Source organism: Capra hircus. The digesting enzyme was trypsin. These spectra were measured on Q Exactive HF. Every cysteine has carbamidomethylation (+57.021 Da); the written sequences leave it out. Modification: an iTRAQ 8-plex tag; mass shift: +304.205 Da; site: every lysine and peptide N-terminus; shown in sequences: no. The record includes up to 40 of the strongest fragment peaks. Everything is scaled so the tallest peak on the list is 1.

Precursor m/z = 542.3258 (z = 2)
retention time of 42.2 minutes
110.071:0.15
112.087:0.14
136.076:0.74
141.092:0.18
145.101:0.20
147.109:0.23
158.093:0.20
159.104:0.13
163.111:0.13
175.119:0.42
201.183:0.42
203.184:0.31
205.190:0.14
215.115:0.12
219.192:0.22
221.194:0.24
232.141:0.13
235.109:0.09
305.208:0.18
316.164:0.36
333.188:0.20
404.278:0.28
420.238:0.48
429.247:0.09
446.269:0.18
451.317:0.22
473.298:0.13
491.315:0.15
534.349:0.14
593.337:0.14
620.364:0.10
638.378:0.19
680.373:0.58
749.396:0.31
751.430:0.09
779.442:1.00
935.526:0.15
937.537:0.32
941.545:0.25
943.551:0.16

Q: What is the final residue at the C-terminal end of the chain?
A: Arginine, symbol R.

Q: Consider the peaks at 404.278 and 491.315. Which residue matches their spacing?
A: They sit 87.037 apart, and that matches serine (S) (residue mass 87.032).

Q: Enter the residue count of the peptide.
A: 7 residues long.

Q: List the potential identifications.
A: VSFLTGR
How sure: 0.99

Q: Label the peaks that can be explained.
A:
112.09: imm R-NH3
158.09: y1-NH3
175.12: y1
215.12: y2-NH3
232.14: y2
316.16: y3-NH3
333.19: y3
404.28: b1
429.25: y4-NH3
446.27: y4
473.30: b2-H2O
491.32: b2
593.34: y5
620.36: b3-H2O
638.38: b3
680.37: y6